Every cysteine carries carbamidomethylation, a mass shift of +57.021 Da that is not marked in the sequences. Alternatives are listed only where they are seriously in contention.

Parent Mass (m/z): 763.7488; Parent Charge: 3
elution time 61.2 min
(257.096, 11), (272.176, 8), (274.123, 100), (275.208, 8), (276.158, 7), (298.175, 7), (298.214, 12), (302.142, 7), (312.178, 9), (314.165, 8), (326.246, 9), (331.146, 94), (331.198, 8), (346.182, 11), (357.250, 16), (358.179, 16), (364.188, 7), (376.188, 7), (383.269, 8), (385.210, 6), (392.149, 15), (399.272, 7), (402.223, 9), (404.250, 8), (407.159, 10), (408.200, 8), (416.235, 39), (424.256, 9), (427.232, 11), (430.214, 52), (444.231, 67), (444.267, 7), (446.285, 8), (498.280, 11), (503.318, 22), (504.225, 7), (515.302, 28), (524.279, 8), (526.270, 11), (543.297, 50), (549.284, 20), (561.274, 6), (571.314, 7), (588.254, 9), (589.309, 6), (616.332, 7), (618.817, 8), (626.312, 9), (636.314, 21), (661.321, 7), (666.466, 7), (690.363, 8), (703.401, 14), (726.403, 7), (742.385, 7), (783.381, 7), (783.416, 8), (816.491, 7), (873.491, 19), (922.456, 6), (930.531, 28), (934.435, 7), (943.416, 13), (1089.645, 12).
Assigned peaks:
mz,ion
275.208,y2
404.250,y3
503.318,y4
703.401,y6
816.491,y7
873.491,y8
930.531,y9
274.123,b2
331.146,b3
444.231,b4
543.297,b5
690.363,b6
934.435,b8
416.235,a4
515.302,a5
298.214,internal-LLA
358.179,internal-VFE-H2O
376.188,internal-VFE
392.149,internal-FED
430.214,internal-CGLV
Best candidate: ICGLVFEDLLAQGGLAEVEKK, probability 0.99
Mods: only the fixed ones
Precursor error: +7.0 ppm
Share of listed intensity explained: 60%
Cleavages seen: 13 of 20
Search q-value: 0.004
Taxon: Hordeum vulgare

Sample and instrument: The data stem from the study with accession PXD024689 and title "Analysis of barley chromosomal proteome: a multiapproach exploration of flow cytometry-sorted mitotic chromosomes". The sample was obtained from Hordeum vulgare. Sample details: strain: Morex. Proteins were proteolysed with trypsin. Spectra from maXis.